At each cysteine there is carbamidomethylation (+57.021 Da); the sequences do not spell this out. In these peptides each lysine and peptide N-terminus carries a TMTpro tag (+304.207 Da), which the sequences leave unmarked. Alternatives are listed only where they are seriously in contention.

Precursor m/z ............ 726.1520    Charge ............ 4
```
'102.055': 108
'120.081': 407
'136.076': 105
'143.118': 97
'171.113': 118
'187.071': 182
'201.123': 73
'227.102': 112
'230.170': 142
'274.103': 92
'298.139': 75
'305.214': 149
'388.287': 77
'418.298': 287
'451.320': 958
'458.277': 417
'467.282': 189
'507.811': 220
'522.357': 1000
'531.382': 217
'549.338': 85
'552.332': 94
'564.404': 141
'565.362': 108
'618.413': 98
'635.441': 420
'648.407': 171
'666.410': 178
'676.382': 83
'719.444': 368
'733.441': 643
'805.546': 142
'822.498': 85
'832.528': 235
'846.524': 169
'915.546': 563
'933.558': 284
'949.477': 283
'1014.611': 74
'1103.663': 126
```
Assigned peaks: y1 451.320 | y2 522.357 | y3 635.441 | y5 805.546 | b1 418.298 | b2 531.382 | b3 618.413 | b4 733.441 | b5 846.524 | b6 933.558 | b8 1103.663 | b6-H2O 915.546 | b7-H2O 1014.611 | int. VA-CO 143.118 | int. VA 171.113 | int. GE 187.071 | int. IS 201.123 | int. ESG 274.103 | immonium E 102.055 | immonium F 120.081 | cleaved tag 305.214
Top candidate: IISDISVAVESGEFDTEGLLAK - very strong
Modifications: only the fixed ones; Chemical formula: C117[13C]14H215N25[15N]4O43; Precursor mass error: -3.1 ppm; Explained intensity: 66%; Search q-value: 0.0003
Probable second peptide in the scan: IEESADFQMGVTNK (3+), giving y2 565.362 | y3 666.410 | b3 676.382 | y5 822.498 | b6 949.477

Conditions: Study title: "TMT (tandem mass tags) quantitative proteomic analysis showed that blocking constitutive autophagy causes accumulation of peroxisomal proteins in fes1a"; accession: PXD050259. This sample is of Arabidopsis thaliana origin. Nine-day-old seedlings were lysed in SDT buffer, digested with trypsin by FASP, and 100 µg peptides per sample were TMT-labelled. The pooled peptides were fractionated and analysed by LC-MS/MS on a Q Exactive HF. Sample details: material: seedlings; medium: MS solid medium. Enzyme used for proteolysis: trypsin. Acquired on Q Exactive HF with HCD.